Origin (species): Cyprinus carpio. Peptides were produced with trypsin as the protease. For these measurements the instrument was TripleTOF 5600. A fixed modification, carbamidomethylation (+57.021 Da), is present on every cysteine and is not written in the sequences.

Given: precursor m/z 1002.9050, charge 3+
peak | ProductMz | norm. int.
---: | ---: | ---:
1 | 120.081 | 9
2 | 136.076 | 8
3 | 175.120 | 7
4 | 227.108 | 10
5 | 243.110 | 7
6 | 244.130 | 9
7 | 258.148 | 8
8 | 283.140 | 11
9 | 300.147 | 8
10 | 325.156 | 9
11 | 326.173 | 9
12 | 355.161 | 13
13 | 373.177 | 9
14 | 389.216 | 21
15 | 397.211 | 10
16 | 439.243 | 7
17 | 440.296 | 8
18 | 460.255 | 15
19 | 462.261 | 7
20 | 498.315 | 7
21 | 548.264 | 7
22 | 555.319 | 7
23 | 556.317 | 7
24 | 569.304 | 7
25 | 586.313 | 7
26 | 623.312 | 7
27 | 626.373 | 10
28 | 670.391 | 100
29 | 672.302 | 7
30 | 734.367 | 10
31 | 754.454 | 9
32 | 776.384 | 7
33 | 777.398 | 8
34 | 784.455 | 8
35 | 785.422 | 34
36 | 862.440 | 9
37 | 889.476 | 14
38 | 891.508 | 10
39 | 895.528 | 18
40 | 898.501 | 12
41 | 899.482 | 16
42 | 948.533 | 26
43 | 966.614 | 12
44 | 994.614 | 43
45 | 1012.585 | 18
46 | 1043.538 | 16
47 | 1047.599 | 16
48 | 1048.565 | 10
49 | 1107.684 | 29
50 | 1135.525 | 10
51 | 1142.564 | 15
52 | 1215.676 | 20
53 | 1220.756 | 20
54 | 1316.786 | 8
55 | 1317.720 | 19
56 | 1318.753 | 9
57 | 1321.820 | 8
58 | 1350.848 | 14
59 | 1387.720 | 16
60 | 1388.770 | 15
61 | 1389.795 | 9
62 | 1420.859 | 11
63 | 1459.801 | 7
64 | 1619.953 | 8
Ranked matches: {"GILRPGTSLVLLEAQAATGFIIDPIANQK": "90%"}
Modified residues: none
Monoisotopic mass: 3005.6914 Da
Error: +0.6 ppm
Matched intensity: 50%
Bonds covered: 13 of 28
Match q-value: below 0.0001
Measured neutral mass: 3005.693 Da
Identified fragments:
  120.081 imm. F
  243.110 internal-NQ
  244.130 internal-AAT
  258.148 y2-NH3
  326.173 internal-IDP
  389.216 y3
  397.211 internal-DPIA
  440.296 b4
  460.255 y4
  555.319 internal-PGTSLV
  556.317 y5-NH3
  670.391 y6
  785.422 y7
  895.528 b9
  898.501 y8
  966.614 a10
  994.614 b10
  1047.599 y20-H2O^2
  1107.684 b11
  1215.676 y11
  1220.756 b12
  1420.859 b14
  1619.953 b16